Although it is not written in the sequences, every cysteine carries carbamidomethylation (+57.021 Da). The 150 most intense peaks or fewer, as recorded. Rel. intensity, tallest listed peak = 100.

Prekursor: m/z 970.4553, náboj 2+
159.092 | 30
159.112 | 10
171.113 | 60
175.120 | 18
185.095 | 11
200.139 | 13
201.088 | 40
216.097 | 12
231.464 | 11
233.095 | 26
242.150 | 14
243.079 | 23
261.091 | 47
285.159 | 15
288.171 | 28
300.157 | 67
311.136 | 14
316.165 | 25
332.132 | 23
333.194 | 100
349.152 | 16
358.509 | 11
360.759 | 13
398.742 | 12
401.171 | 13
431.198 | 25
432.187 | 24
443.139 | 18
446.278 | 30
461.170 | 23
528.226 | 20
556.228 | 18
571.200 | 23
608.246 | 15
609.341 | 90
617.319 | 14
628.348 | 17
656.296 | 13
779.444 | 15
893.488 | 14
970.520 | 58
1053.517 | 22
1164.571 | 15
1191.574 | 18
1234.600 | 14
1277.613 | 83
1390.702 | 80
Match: VAEMEAQQCNGIYIWK
Match probability: 99%
Close rivals: n/a
Share of listed intensity explained: 41%
Cleavages seen: 9 of 15
Protein: TNF receptor-associated factor 6 (Traf6, P70196)
Residues: 349-364
Organism: Mus musculus
Order not fixed by the main ion series: V1-A2, E5-Q8, G11-I12, W15-K16
Ion assignments:
ion	m/z
y2	333.194
y4	609.341
b3	300.157
b2	171.113
W immonium	159.092
y3	446.278
y2-NH3	316.165
b4	431.198
internal-AEME	461.170
y8	1053.517
y6	779.444
y9-NH3	1164.571
internal-NGI	285.159
y7	893.488

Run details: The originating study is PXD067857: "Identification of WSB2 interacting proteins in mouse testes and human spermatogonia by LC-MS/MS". The study's record names Homo sapiens and Mus musculus. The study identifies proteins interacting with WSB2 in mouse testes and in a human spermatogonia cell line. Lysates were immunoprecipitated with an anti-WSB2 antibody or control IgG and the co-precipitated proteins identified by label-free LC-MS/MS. Recorded for this sample: material: testis lysate; treatment: anti-WSB2 pull-down. The peptides come from proteins digested with trypsin. Instrument: Orbitrap Fusion Lumos. Processing: isotope clusters collapsed and converted to charge 1; other peaks left as measured.